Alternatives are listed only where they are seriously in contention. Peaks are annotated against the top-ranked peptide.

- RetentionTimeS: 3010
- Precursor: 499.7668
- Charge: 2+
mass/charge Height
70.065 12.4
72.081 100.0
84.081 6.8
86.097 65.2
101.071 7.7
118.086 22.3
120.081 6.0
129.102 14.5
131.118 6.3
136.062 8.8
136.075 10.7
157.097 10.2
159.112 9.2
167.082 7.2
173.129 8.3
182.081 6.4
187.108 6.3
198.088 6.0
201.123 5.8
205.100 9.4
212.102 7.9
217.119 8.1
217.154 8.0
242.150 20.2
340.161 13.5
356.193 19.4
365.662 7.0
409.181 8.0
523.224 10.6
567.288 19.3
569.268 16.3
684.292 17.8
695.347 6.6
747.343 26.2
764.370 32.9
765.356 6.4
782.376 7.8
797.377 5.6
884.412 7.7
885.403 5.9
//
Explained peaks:
imm P	70.065
imm V	72.081
imm L/I	86.097
imm Q	101.071
y1	118.086
int. SV-CO	159.112
int. SV	187.108
int. NP	212.102
y2	217.154
b2	242.150
int. QNP	340.161
b3	356.193
b5	567.288
b6	695.347
b7-H2O	764.370
b7-NH3	765.356
b7	782.376
Best match: LQNPNQSVV, 99%
PTMs: none | Molecular formula: C42H71N13O15 | Explained intensity: 62% | Species: Homo sapiens | Neutral mass: 997.519 Da

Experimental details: The sample under study is from Homo sapiens. Protease digestion: not performed. Mass spectrometer used: orbitrap.